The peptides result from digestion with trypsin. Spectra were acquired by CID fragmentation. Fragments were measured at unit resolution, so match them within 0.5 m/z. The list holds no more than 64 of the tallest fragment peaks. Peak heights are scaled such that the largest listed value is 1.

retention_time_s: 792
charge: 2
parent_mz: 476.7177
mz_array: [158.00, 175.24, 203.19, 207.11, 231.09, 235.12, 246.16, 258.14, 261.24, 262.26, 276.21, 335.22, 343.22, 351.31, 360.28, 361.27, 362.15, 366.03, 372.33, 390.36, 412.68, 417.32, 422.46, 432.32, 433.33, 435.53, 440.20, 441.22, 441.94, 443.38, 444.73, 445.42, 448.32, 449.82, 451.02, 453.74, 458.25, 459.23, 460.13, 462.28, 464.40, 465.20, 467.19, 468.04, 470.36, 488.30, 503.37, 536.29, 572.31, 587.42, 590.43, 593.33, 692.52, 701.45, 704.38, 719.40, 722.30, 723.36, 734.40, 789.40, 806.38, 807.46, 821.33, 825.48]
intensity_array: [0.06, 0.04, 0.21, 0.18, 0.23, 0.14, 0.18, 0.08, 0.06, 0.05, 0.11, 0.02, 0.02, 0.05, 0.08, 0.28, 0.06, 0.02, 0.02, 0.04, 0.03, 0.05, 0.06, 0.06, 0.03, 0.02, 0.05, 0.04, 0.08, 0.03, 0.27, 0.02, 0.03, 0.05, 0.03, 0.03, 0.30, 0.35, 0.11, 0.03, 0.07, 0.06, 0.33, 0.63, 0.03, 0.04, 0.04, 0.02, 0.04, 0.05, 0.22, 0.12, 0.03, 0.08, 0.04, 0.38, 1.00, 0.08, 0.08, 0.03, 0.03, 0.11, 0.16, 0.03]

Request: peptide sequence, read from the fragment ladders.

The precursor at m/z 476.7177, charge 2+, has a neutral mass of 951.421 Da.

Reading from the C-terminal end, the y series starts at water plus a proton (19.018):
y ion 335.22: +316.20 = unidentified residues
y ion 593.33: +258.11 = a mass that would fit E + E
y ion 722.30: +128.97 = E
y ion 821.33: +99.03 = V
Going from the last y ion to the whole peptide (MH+): 131.10 = M

b series | from N-terminus | start H+ (1.007):
b2 231.09: +230.08 = a gap, perhaps D + D, or E + T, or M + V
b3 360.28: +129.19 = E
b ion 719.40: +359.12 = unidentified residues
b ion 806.38: +86.98 = S
Step from the last b ion to MH+ less water: 128.04 = K/Q

Across the two ladders, b 719.40 to the complement of y 335.22: 101.18 = T

Combined: MVE<gap 258.11>TS(K/Q). These steps give only the mass of each gap.

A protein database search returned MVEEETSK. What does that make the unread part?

Gap 258.11 -> EE (258.085)
Peptide mass: 951.422 Da (calculated).

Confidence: 0.99
Labelled peaks:
m/z 722.30: y6
m/z 468.04: precursor-H2O(2+)
m/z 719.40: b6
m/z 231.09: b2
m/z 203.19: a2
m/z 821.33: y7
m/z 593.33: y5
m/z 360.28: b3
m/z 723.36: y6+i
m/z 704.38: y6-H2O
m/z 806.38: b7
m/z 335.22: y3